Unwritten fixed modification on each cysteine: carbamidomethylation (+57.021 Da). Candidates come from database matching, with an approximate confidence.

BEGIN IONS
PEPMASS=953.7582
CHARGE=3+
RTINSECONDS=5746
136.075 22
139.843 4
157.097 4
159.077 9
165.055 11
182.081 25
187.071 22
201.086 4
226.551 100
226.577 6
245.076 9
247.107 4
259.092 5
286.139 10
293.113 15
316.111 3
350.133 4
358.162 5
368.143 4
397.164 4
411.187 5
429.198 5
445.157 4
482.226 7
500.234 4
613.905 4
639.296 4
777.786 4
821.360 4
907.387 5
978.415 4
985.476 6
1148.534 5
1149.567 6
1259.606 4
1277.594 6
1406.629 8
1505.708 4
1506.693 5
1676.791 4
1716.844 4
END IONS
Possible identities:
1) EDLAALEKDYEEVGIDSADAEEVGEY 90%
PTMs: none
Calculated monoisotopic mass: 2858.2505 Da
Precursor error: +0.8 ppm
Backbone bonds with an ion: 11 of 25
Identified fragments: immonium Y 136.08; y1 182.08; b2 245.08; int EVG 286.14; y2-H2O 293.11; int DAE 316.11; y3-H2O 350.13; b3 358.16; y3 368.14; b4-H2O 411.19; b4 429.20; int DAEE 445.16; b5-H2O 482.23; b5 500.23; b11²⁺ 639.30; b9 985.48; b10 1148.53; b11 1277.59; b12 1406.63; b13 1505.71

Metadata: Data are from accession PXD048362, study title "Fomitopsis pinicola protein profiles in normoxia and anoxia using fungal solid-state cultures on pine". The sample comes from Fomitopsis pinicola. Proteins were cut into peptides with trypsin. Spectra from Orbitrap Exploris 480.